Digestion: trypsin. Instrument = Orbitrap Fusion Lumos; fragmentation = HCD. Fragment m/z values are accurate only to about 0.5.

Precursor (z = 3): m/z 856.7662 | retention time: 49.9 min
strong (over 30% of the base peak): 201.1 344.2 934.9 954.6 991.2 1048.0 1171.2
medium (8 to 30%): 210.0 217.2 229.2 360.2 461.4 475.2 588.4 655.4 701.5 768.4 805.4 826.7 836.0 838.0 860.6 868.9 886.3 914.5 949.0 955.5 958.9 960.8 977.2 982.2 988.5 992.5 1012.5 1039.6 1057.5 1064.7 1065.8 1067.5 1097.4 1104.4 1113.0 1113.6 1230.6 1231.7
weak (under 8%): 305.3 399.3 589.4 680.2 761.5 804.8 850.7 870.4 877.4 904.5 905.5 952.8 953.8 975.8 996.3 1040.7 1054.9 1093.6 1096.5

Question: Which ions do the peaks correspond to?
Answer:
y(3) +SAK 305.3
y(5) +GV 461.4
y(7) +GH 655.4
y(8) +I 768.4
y(10) +GE 954.6
y(12) +YI 1230.6
y(13)^2+ +K 680.2
y(14)^2+ +Y 761.5
y(15)^2+ +S 805.4
y(16)^2+ +Q 868.9
y(17)^2+ +M 934.9
y(18)^2+ +L 991.2
y(19)^2+ +L 1048.0
b(2) +DL 229.2
b(3) +D 344.2
b(4) +M 475.2
b(5) +L 588.4
b(6) +L 701.5
b(18)^2+ 1054.9
y(18)-H2O^2+ 982.2
b(17)-H2O^2+ 977.2
a(2) 201.1
b(5) 13C 589.4
y(10) 13C 955.5
y(12) 13C 1231.7

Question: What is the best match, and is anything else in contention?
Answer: DLDMLLMQSYKYIGEIGHGVSAK [99%]

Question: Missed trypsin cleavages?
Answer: Count: 1. Location: after K11.

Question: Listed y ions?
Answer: y3, y5, y7, y8, y10, y12, y13, y14, y15, y16, y17, y18 and y19.

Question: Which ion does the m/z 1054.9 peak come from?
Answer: m/z 1054.9 is labelled b(18)^2+, which refers to the first 18 residues (DLDMLLMQSYKYIGEIGH), charge 2+.